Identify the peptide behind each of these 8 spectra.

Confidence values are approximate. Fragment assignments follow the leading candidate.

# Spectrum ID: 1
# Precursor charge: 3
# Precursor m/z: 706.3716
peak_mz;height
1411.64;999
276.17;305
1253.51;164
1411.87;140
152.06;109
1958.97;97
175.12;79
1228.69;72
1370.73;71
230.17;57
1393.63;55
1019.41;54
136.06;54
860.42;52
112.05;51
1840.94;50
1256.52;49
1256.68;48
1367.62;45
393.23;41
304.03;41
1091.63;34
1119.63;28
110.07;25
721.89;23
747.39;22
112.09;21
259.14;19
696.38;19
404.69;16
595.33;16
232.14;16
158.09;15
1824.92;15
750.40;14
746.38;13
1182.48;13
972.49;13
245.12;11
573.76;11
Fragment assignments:
| m/z | ion |
|---|---|
| 110.07 | H immonium |
| 112.09 | R-NH3 immonium |
| 158.09 | y1-NH3 |
| 175.12 | y1 |
| 230.17 | tag ion |
| 259.14 | y2-NH3 |
| 276.17 | y2 |
| 746.38 | y7 |
| 747.39 | y7 M+1 |
| 860.42 | y8 |
| 1091.63 | a6 |
| 1119.63 | b6 |
| 1228.69 | a7 |
| 1256.68 | b7 |
| 1370.73 | b8 |
| 1840.94 | b13 |
What it could be: {"[TMT6plex]-MK[TMT6plex]AENSHNAGQVDTR with an M+1 precursor": "very likely"}

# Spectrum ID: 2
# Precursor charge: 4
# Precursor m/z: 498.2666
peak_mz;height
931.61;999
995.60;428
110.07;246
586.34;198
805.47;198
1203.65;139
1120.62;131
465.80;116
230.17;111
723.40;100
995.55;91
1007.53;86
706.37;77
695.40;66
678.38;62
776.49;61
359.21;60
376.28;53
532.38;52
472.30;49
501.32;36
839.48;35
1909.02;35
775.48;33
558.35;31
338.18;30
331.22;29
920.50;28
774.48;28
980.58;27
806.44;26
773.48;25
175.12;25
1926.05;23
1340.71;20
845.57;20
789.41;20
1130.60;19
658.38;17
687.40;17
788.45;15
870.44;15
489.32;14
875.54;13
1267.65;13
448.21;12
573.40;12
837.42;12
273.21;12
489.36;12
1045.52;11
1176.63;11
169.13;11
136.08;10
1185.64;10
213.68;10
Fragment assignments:
| m/z | ion |
|---|---|
| 110.07 | H immonium |
| 230.17 | tag ion |
| 331.22 | a1 |
| 359.21 | b1 |
| 376.28 | y1 |
| 472.30 | b2 |
| 532.38 | y2 |
| 558.35 | a3 |
| 586.34 | b3 |
| 687.40 | y4-NH3 |
| 695.40 | a4 |
| 706.37 | b4-NH3 |
| 723.40 | b4 |
| 788.45 | y5-NH3 |
| 805.47 | y5 |
| 806.44 | b5-CH4SO |
| 870.44 | b5 |
| 920.50 | y6 |
| 1007.53 | y7 |
| 1120.62 | y8 |
| 1203.65 | y9-CH4SO |
| 1267.65 | y9 |
| 1340.71 | y10-CH4SO |
What it could be: {"[TMT6plex]-ELNHM[Oxidation]LSDTGN[Deamidated]RK[TMT6plex]": "very likely"}

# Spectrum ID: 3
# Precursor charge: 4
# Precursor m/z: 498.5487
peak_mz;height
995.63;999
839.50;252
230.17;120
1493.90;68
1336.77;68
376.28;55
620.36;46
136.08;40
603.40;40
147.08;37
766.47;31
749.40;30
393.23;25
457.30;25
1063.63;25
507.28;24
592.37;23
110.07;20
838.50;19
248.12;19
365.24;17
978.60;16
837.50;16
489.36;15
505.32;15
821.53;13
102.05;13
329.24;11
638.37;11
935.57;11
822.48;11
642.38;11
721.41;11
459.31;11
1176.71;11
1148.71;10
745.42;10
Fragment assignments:
| m/z | ion |
|---|---|
| 102.05 | E immonium |
| 110.07 | H immonium |
| 230.17 | tag ion |
| 376.28 | y1 |
| 505.32 | y2 |
| 642.38 | y3 |
| 821.53 | b3 |
| 935.57 | b4 |
| 1063.63 | b5 |
| 1176.71 | b6 |
What it could be: {"[TMT6plex]-SFK[TMT6plex]NQIATHEK[TMT6plex] with an M+1 precursor": "very likely"}

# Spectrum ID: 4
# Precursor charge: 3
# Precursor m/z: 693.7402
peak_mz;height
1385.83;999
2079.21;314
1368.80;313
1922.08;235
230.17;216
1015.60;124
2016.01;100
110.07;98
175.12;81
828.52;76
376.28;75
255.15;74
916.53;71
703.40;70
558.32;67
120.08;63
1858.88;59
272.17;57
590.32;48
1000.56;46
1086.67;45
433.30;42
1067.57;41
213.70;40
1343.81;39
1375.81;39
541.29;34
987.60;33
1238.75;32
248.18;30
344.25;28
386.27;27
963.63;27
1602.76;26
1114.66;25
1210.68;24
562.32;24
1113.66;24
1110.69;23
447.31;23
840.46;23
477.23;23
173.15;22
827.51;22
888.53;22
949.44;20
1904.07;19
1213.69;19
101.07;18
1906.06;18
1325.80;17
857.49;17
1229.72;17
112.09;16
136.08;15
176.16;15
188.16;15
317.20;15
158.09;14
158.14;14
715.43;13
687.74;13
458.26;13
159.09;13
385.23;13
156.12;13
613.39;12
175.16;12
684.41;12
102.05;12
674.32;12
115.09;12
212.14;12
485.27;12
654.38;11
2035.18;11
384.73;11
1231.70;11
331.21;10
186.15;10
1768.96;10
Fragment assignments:
| m/z | ion |
|---|---|
| 101.07 | Q immonium |
| 102.05 | E immonium |
| 110.07 | H immonium |
| 120.08 | F immonium |
| 230.17 | tag ion |
| 317.20 | b1 |
| 376.28 | y1 |
| 477.23 | b2 |
| 562.32 | a3 |
| 590.32 | b3 |
| 687.74 | precursor-NH3³⁺ |
| 703.40 | b4 |
| 840.46 | b5 |
| 963.63 | y4 |
| 1110.69 | y5 |
| 1238.75 | y6 |
| 1375.81 | y7 |
What it could be: {"[TMT6plex]-SC[Carbamidomethyl]LLHQFTEK[TMT6plex]K[TMT6plex] with an M+1 precursor": "very likely"}

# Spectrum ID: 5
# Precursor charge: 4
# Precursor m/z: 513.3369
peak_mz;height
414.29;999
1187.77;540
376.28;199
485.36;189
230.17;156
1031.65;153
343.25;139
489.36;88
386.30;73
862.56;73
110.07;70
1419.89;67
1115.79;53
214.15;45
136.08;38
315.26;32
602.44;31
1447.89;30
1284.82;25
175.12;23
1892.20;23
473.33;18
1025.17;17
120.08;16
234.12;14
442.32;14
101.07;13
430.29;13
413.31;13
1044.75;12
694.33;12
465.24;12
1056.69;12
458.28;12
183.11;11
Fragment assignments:
| m/z | ion |
|---|---|
| 101.07 | Q immonium |
| 136.08 | Y immonium |
| 230.17 | tag ion |
| 376.28 | y1 |
| 489.36 | y2 |
| 602.44 | y3 |
| 862.56 | y5 |
| 1025.17 | precursor²⁺ |
| 1044.75 | a3 |
| 1187.77 | b4 |
| 1284.82 | b5 |
| 1419.89 | a6 |
| 1447.89 | b6 |
What it could be: {"[TMT6plex]-K[TMT6plex]K[TMT6plex]QDPYLLK[TMT6plex] with an M+1 precursor": "near certain"}

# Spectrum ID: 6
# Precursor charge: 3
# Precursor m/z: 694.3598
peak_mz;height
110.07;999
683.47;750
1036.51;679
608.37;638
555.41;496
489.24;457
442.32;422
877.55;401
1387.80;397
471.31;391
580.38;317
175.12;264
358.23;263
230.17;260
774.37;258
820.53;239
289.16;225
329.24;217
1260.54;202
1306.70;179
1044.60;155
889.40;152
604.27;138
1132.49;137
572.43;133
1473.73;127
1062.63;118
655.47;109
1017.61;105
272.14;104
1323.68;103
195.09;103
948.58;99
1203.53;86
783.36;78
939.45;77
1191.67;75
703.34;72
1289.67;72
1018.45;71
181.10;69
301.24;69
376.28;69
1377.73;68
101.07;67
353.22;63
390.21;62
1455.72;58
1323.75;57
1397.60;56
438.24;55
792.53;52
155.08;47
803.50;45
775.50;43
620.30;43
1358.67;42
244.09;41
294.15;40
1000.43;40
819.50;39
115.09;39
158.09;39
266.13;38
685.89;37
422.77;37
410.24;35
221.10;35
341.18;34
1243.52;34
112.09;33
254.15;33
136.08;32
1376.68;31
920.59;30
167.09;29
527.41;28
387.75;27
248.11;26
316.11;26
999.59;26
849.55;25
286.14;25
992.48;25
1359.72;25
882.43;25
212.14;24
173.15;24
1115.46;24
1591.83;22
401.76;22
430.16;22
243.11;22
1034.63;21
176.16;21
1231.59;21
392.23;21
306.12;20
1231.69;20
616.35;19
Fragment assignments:
| m/z | ion |
|---|---|
| 101.07 | Q immonium |
| 110.07 | H immonium |
| 112.09 | R-NH3 immonium |
| 158.09 | y1-NH3 |
| 167.09 | int HG-CO |
| 175.12 | y1 |
| 195.09 | int HG |
| 230.17 | tag ion |
| 243.11 | int GAN |
| 244.09 | int NE |
| 266.13 | int QH |
| 272.14 | y2-NH3 |
| 286.14 | int DAV |
| 289.16 | y2 |
| 301.24 | a1 |
| 316.11 | int EDA |
| 329.24 | b1 |
| 401.76 | b5-H2O²⁺ |
| 430.16 | int ANED |
| 442.32 | b2 |
| 489.24 | y4 |
| 527.41 | a3 |
| 555.41 | b3 |
| 604.27 | y5 |
| 655.47 | a4 |
| 683.47 | b4 |
| 703.34 | y6 |
| 774.37 | y7 |
| 792.53 | a5 |
| 803.50 | b5-NH3 |
| 820.53 | b5 |
| 849.55 | a6 |
| 877.55 | b6 |
| 889.40 | y8 |
| 920.59 | a7 |
| 948.58 | b7 |
| 1000.43 | y9-H2O |
| 1018.45 | y9 |
| 1034.63 | a8 |
| 1062.63 | b8 |
| 1115.46 | y10-NH3 |
| 1132.49 | y10 |
| 1191.67 | b9 |
| 1203.53 | y11 |
| 1243.52 | y12-NH3 |
| 1260.54 | y12 |
| 1289.67 | b10-NH3 |
| 1306.70 | b10 |
| 1359.72 | b11-H2O |
| 1377.73 | b11 |
| 1397.60 | y13 |
| 1591.83 | b13 |
What it could be: {"[TMT6plex]-VLLQHGANEDAVDAENR with an M+1 precursor": "near certain"}

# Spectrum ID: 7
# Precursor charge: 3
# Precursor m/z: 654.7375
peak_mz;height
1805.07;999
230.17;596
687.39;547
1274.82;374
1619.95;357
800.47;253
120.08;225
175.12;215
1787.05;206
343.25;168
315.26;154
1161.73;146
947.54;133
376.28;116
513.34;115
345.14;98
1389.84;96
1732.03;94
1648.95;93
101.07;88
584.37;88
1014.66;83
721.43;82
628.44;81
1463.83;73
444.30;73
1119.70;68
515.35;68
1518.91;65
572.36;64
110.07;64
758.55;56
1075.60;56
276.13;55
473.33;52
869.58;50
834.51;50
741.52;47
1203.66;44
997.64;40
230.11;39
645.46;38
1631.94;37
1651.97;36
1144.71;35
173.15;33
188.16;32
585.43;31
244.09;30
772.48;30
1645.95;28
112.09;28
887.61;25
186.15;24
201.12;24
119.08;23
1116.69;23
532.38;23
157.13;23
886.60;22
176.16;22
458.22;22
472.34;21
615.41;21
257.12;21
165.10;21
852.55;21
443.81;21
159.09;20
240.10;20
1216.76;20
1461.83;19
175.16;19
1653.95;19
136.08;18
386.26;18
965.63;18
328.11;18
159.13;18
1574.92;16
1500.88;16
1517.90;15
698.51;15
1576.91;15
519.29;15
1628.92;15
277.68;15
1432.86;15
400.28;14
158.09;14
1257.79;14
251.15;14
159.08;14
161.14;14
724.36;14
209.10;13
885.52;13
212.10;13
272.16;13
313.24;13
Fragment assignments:
| m/z | ion |
|---|---|
| 101.07 | Q immonium |
| 112.09 | R-NH3 immonium |
| 120.08 | F immonium |
| 158.09 | y1-NH3 |
| 175.12 | y1 |
| 212.10 | int TQ-H2O |
| 230.11 | int TQ |
| 230.17 | tag ion |
| 244.09 | int QD |
| 257.12 | int QQ |
| 276.13 | int FQ |
| 315.26 | a1 |
| 343.25 | b1 |
| 345.14 | int TQD |
| 443.81 | y5²⁺ |
| 444.30 | b2 |
| 458.22 | int TQDI |
| 515.35 | y2-NH3 |
| 532.38 | y2 |
| 572.36 | b3 |
| 628.44 | y3-NH3 |
| 645.46 | y3 |
| 687.39 | b4 |
| 741.52 | y4-NH3 |
| 758.55 | y4 |
| 772.48 | a5 |
| 800.47 | b5 |
| 869.58 | y5-NH3 |
| 886.60 | y5 |
| 887.61 | y5 M+1 |
| 947.54 | b6 |
| 997.64 | y6-NH3 |
| 1014.66 | y6 |
| 1075.60 | b7 |
| 1144.71 | y7-NH3 |
| 1161.73 | y7 |
| 1203.66 | b8 |
| 1257.79 | y8-NH3 |
| 1274.82 | y8 |
| 1389.84 | y9 |
| 1500.88 | y10-NH3 |
| 1517.90 | y10 |
| 1518.91 | y10 M+1 |
What it could be: {"[TMT6plex]-ITQDIFQQLLK[TMT6plex]R with an M+1 precursor": "near certain"}

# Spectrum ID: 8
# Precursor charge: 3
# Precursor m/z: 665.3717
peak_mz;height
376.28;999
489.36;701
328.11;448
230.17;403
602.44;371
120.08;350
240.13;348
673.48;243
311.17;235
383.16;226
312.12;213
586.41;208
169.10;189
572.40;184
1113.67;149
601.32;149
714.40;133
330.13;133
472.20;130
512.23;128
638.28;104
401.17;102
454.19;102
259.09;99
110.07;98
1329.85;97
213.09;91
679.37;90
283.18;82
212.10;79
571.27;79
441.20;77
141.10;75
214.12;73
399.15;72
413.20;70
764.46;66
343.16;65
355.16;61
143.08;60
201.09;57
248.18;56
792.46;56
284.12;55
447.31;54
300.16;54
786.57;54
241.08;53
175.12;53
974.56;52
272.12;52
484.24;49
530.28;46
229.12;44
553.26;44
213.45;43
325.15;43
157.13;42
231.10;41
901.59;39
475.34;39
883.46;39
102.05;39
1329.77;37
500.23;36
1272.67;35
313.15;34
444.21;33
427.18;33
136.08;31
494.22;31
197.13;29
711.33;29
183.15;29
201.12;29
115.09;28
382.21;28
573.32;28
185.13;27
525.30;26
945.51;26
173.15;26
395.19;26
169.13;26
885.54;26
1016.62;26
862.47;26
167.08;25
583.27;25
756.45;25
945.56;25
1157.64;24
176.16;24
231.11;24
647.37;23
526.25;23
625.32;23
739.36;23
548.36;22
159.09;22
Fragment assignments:
| m/z | ion |
|---|---|
| 102.05 | a1 |
| 214.12 | int AAA |
| 230.17 | tag ion |
| 231.10 | a2 |
| 240.13 | int PAA |
| 241.08 | b2-H2O |
| 259.09 | b2 |
| 272.12 | int EAA |
| 284.12 | int APD |
| 300.16 | int DLA |
| 311.17 | int PAAA |
| 312.12 | b3-H2O |
| 328.11 | int PDD |
| 330.13 | b3 |
| 343.16 | int EAAA |
| 355.16 | int AAPD |
| 376.28 | y1 |
| 383.16 | b4-H2O |
| 399.15 | int APDD |
| 401.17 | b4 |
| 441.20 | int PDDL |
| 444.21 | a5 |
| 454.19 | b5-H2O |
| 472.20 | b5 |
| 489.36 | y2 |
| 512.23 | int PDDLA |
| 553.26 | b6-H2O |
| 571.27 | b6 |
| 602.44 | y3 |
| 625.32 | int PDDLAL |
| 673.48 | y4 |
| 739.36 | b8 |
| 786.57 | y5 |
| 901.59 | y6 |
| 1016.62 | y7 |
| 1113.67 | y8 |
What it could be: {"EEAAAVPAAAPDDLALLK[TMT6plex]": "near certain"}

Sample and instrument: Sample origin: Homo sapiens. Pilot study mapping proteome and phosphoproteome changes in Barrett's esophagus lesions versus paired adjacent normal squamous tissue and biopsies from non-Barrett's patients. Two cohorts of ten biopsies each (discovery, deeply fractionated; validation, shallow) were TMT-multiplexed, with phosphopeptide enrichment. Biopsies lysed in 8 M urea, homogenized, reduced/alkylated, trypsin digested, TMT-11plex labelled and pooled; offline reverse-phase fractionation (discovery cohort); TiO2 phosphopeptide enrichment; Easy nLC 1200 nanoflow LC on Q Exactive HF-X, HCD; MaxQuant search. The protein sample was treated with trypsin for digestion. Mass spectrometer used: Q Exactive HF-X. Where isotope peaks gave a fragment's charge, it was converted to its singly charged m/z.